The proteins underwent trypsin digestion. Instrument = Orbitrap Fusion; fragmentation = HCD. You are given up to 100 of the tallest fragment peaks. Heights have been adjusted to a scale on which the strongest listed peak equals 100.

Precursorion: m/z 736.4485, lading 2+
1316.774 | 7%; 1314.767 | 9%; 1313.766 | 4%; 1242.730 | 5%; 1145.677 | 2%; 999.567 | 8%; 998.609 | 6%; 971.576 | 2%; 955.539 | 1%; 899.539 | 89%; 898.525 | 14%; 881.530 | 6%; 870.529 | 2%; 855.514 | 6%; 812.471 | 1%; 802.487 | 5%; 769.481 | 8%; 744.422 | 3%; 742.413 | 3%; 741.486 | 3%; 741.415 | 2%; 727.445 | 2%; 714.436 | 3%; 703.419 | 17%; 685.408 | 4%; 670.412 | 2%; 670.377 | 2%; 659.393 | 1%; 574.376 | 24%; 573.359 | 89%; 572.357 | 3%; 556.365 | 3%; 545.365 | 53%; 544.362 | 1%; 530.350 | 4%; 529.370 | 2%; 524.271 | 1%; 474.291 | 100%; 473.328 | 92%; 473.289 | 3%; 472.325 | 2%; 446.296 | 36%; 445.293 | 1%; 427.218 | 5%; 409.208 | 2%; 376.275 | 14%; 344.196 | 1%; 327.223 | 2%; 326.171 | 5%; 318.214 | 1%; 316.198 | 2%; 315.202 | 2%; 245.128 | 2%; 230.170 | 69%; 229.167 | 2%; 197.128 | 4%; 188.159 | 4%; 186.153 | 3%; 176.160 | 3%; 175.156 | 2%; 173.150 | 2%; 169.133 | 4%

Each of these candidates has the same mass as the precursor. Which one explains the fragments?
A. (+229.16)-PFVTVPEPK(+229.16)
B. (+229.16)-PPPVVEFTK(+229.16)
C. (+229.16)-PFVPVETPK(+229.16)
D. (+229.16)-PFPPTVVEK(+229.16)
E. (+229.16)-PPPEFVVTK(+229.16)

The peptide is (+229.16)-PFVPVETPK(+229.16) (C).

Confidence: very strong, 99%
Identified fragments:
- b2, 474.291
- y2, 473.328
- y6, 899.539
- b3, 573.359
- cleaved tag, 230.170
- a3, 545.365
- a2, 446.296
- y3, 574.376
- y4, 703.419
- y1, 376.275
- b6, 898.525
- b5, 769.481
- b7, 999.567
- y7, 998.609
- y6-H2O, 881.530
- y5, 802.487
- int(PVE), 326.171
- int(PVET), 427.218
- int(VP), 197.128
- y4-H2O, 685.408
- int(VP-CO), 169.133
- y3-H2O, 556.365
- a5, 741.486
- b1, 327.223
- b4, 670.412
- a6, 870.529
- y8, 1145.677
- parent-H2O++, 727.445
- a7, 971.576
- int(FVP), 344.196
- int(PVETP), 524.271